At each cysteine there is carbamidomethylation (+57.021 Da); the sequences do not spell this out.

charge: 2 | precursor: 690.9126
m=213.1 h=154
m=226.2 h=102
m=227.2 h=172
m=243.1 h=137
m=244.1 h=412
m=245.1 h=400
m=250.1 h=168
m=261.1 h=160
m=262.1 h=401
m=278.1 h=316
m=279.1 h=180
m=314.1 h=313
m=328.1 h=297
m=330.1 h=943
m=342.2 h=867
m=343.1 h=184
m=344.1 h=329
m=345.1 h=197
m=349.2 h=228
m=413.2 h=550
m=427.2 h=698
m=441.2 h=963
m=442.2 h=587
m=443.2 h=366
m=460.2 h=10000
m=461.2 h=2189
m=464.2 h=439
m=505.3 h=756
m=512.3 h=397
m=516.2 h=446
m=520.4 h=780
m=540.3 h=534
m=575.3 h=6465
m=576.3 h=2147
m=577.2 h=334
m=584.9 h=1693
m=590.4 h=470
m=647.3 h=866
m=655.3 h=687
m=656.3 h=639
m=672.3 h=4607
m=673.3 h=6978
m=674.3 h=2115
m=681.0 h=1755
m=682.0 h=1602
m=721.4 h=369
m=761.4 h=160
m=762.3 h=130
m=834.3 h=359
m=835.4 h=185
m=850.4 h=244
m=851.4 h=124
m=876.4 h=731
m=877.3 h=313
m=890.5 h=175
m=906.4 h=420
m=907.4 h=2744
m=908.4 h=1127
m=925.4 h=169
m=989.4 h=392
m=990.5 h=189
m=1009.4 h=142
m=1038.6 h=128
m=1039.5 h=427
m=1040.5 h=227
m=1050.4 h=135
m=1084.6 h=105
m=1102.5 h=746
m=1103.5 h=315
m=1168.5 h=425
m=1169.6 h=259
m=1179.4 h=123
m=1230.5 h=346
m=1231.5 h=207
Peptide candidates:
- LVEK[Label:2H(4)]GETDLIQK[Label:2H(4)], probability 99%
Modified residues: a SILAC label on K4 and a SILAC label on K12
Chemical formula: C60H97[2H]8N15O21
Calculated monoisotopic mass: 1379.8112 Da
Cleavages seen: 9 of 11
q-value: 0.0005
From protein: Leucine-rich PPR motif-containing protein, mitochondrial (LRPPRC, P42704)
Protein positions: 865-876
Taxon: Homo sapiens
Neutral mass: 1379.811 Da
Peak identities: 213.1: b2; 262.1: y2-NH3; 314.1: a3; 342.2: b3; 505.3: y4; 520.4: y9²⁺; 584.9: y10²⁺; 721.4: y6; 850.4: y7; 851.4: y7 iso1; 876.4: b8; 877.3: b8 iso1; 907.4: y8; 908.4: y8 iso1; 989.4: b9; 990.5: b9 iso1; 1039.5: y9; 1040.5: y9 iso1; 1102.5: b10; 1103.5: b10 iso1; 1168.5: y10; 1169.6: y10 iso1; 1230.5: b11; 1231.5: b11 iso1

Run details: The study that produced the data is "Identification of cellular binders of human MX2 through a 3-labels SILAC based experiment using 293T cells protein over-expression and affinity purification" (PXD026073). Sampled organism(s): Homo sapiens. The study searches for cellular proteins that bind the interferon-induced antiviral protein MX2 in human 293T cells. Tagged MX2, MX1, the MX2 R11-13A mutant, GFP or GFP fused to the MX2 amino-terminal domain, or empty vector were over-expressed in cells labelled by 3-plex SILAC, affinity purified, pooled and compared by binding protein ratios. SILAC-labelled 293T cells transfected with tagged constructs; streptavidin affinity purification; pooled samples on SDS-PAGE, in-gel trypsin digestion; nanoLC C18 reversed phase, Orbitrap Velos Pro, data-dependent Top20 CID. Digest: trypsin. What were the spectra measured on? LTQ Orbitrap Velos. Fragments were measured at unit resolution, so match them within 0.5 m/z.